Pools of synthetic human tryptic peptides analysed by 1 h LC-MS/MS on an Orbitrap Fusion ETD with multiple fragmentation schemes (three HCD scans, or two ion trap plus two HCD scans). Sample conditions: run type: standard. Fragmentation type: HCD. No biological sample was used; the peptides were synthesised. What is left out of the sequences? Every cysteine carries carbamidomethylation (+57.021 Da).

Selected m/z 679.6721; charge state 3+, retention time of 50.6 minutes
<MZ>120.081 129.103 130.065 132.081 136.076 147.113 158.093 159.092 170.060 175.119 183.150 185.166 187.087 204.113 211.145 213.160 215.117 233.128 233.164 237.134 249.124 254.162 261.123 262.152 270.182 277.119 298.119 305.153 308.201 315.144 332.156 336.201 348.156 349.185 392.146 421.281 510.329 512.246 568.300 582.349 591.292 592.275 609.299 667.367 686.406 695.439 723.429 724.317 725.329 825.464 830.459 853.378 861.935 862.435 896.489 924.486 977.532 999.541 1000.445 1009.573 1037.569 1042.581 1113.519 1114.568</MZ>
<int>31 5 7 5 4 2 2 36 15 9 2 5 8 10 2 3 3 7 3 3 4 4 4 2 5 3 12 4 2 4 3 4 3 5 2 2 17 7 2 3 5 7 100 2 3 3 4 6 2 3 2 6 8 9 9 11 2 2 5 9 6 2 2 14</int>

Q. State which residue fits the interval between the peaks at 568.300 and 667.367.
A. gap=99.067; residue=valine (V); residue mass=99.068

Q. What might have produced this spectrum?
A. WQPRVWALFEDPYSSR
Assignment confidence: secure, 99%
Next best: n/a

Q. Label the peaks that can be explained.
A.
175.119  y(1)
262.152  y(2)
349.185  y(3)
512.246  y(4)
609.299  y(5)
305.153  y(5)++
853.378  y(7)
1000.445  y(8)
1113.519  y(9)
861.935  y(14)++
315.144  b(2)
568.300  b(4)
667.367  b(5)
924.486  b(7)
1037.569  b(8)
158.093  y(1)-NH3
332.156  y(3)-NH3
591.292  y(5)-H2O
592.275  y(5)-NH3
298.119  b(2)-NH3
896.489  a(7)
1009.573  a(8)
233.128  PY-CO internal
249.124  FE-CO internal
254.162  PR internal
261.123  PY internal
277.119  FE internal
348.156  PYS internal
392.146  FED internal
723.429  PRVWAL internal
120.081  imm(F)
136.076  imm(Y)
159.092  imm(W)
862.435  y(14)++ isotope

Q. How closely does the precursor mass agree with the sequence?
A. The calculated m/z equals 679.6708; accordingly, the error equals +2.0 ppm.

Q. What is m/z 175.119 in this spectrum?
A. m/z 175.119 represents y(1), namely the last residue (R), charge 1+.